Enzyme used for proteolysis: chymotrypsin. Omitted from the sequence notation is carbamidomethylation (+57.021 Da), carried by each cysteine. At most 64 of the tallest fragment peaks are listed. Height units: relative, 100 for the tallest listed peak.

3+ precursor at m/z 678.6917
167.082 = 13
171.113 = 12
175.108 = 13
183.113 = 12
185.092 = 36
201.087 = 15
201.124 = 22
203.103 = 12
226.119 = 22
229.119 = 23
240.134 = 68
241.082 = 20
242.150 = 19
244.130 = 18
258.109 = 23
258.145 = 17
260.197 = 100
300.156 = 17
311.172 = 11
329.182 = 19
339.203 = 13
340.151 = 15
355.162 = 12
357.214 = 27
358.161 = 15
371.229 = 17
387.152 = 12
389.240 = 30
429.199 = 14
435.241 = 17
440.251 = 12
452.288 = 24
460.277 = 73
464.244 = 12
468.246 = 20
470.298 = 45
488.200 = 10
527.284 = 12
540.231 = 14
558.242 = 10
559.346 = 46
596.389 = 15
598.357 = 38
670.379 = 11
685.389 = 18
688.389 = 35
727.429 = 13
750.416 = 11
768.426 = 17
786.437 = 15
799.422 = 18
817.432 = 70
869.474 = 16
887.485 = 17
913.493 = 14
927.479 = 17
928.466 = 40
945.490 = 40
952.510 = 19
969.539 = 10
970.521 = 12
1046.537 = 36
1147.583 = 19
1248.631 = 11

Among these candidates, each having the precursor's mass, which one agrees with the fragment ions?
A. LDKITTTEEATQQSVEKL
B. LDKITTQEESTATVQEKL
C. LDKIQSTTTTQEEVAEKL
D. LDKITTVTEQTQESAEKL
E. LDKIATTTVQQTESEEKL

C: LDKIQSTTTTQEEVAEKL. b and y ion matches: 5 for A, 5 for B, 17 for C, 6 for D and 5 for E.

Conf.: 0.99
Matched peaks:
ion	m/z
y(2)	260.20
y(4)	460.28
y(7)	817.43
int(EK-18)	240.13
y(5)	559.35
b(4)	470.30
y(8)	945.49
y(8)-17	928.47
b(5)	598.36
int(TT-18)	185.09
y(9)	1046.54
y(6)	688.39
y(3)	389.24
b(3)	357.21
b(4)-18	452.29
b(2)	229.12
int(QE)	258.11
a(2)	201.12
int(IQS)	329.18
y(10)	1147.58
int(IQ)	242.15
int(DK)	244.13
y(7)-18	799.42
b(6)	685.39
b(8)-18^2	435.24
b(7)-18	768.43
int(EVA)	300.16
int(EK)	258.15
y(8)-18	927.48
y(3)-18	371.23
b(8)	887.49
b(8)-18	869.47
b(7)	786.44
int(EEV)	358.16
int(AE)	201.09
int(EEV-18)	340.15
int(EEVA)	429.20
int(TT-28)	175.11
b(3)-18	339.20
int(VA)	171.11
int(QEE)	387.15
b(9)-18	970.52
y(8)-18^2	464.24
int(TT)	203.10
y(11)	1248.63
int(IQS-18)	311.17
y(6)-18	670.38
int(TQEE)	488.20